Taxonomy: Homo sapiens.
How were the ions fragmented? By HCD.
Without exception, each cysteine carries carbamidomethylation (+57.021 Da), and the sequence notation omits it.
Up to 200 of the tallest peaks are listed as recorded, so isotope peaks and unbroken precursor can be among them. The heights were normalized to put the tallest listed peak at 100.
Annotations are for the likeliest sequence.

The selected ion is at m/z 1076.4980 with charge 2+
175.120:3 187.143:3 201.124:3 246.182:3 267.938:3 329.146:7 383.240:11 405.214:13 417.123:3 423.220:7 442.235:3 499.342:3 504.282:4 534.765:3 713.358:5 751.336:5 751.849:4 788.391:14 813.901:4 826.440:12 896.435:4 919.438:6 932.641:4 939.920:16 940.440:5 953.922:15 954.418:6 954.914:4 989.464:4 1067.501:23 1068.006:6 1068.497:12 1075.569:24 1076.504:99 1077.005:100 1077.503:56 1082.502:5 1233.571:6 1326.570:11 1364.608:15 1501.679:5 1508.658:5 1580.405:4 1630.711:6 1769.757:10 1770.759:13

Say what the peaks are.
TV internal 201.124
y_2 246.182
y_3 383.240
b_4-18 405.214
b_4 423.220
b_5-18 504.282
y_6 713.358
y_12^2 751.336
b_7 788.391
y_7 826.440
b_8 919.438
b_16^2 953.922
b_16^2 isotope 954.418
b_16^2 2nd isotope 954.914
precursor-18^2 1067.501
precursor-18^2 isotope 1068.006
precursor^2 1076.504
precursor^2 isotope 1077.005
precursor^2 2nd isotope 1077.503
b_9 1082.502
y_10 1233.571
b_11 1326.570
y_11 1364.608
y_12 1501.679
b_13-18 1508.658
y_13 1630.711
b_15 1769.757
b_15 isotope 1770.759

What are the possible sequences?
(pyro)-QPLTVEHMYEDISQDHVK (confidence 0.90)

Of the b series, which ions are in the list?
b4, b7, b8, b9, b11, b15 and b16.

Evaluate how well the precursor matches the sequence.
Using the theoretical m/z of 1076.5044, one obtains an error of -6.0 ppm.

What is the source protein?
Ubiquitin-like-conjugating enzyme ATG3 (ATG3, Q9NT62), residues 225 to 242.

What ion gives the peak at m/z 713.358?
You are looking at y_6 at m/z 713.358, which corresponds to the last 6 residues (SQDHVK), charge 1+.